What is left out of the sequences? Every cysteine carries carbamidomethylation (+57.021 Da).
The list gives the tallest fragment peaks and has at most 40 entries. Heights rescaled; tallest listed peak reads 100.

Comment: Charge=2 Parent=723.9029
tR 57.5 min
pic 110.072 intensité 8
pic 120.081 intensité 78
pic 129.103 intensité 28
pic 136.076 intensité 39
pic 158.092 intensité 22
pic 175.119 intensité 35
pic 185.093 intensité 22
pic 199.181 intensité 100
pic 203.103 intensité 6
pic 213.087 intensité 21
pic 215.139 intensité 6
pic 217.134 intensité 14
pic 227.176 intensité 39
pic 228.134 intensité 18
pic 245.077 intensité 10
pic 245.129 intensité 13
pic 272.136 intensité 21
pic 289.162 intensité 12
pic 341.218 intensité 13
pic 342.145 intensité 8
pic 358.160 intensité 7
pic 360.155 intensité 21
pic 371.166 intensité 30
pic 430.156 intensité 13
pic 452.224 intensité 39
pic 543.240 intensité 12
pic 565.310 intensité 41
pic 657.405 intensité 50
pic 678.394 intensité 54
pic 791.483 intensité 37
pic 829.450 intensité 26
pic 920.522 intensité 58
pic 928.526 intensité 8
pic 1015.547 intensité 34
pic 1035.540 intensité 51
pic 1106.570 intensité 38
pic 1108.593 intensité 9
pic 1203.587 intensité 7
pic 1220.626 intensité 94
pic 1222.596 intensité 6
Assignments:
- 175.119: y1 +R
- 289.162: y2 +N
- 452.224: y3 +Y
- 565.310: y4 +I
- 678.394: y5 +I
- 791.483: y6 +I
- 920.522: y7 +E
- 1035.540: y8 +D
- 1220.626: y10 +NA
- 227.176: b2 +IL
- 341.218: b3 +N
- 158.092: y1-NH3
- 272.136: y2-NH3
- 1203.587: y10-NH3
- 199.181: a2
- 228.134: LN internal
- 245.077: DE internal
- 358.160: DEI internal
- 430.156: NADE internal
- 136.076: imm(Y)
Assignment: ILNADEIIIYNR [near certain]
Modified residues: none
Chemical formula: C65H107N17O20
Precursor error: +2.4 ppm
Intensity explained: 62%
Backbone bonds with an ion: 10 of 11
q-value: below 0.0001
Protein: Pyrroline-5-carboxylate reductase (proC, A0A0B7GYF4)
Precursor neutral mass: 1445.791 Da

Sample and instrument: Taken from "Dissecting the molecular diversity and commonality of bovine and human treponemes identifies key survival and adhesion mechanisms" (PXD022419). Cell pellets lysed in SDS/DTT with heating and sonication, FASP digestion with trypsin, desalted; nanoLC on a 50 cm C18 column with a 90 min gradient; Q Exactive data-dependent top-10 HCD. Sample conditions: material: cell pellet. Protease: trypsin. The instrument in this experiment was Q Exactive.